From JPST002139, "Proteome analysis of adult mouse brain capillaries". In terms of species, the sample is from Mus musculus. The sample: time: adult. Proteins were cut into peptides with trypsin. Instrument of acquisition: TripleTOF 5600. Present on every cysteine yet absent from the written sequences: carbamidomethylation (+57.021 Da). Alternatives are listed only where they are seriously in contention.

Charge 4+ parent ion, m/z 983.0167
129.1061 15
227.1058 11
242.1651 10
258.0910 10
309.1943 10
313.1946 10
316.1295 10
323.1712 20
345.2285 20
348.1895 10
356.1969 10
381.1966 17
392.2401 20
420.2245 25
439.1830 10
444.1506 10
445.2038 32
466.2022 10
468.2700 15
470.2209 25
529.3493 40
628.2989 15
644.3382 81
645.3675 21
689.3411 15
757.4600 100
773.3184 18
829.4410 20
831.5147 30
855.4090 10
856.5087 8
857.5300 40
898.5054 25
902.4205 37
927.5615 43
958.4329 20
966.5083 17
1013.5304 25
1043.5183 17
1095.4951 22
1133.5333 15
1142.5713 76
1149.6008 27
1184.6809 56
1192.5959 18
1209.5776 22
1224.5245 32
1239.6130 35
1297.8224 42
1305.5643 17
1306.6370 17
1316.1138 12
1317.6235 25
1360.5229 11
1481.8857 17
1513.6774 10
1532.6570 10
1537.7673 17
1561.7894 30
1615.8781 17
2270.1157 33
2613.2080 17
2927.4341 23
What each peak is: 345.2285 = y3 +GLR | 529.3493 = y5 +IA | 757.4600 = y7 +ID | 856.5087 = y8 +V | 927.5615 = y9 +A | 1184.6809 = y12 +SLG | 1481.8857 = y15 +ALL | 898.5054 = b8 | 1013.5304 = b9 +D | 1142.5713 = b10 +E | 1239.6130 = b11 +P | 1561.7894 = b14 +PPQ | 2927.4341 = b27-H2O | 444.1506 = int(PCAD) | 470.2209 = int(KPDE)
Best match: GQQVFLKPDEPPPQPCADSLQDALLSLGAVIDIAGLR (90%)
Formula: C174H282N46O55S; Calculated mass: 3928.0404 Da; Matched intensity: 36%; Bond coverage: 12 of 36; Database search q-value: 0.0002; Protein: cGMP-dependent 3',5'-cyclic phosphodiesterase (Pde2a, Q922S4); Organism: Mus musculus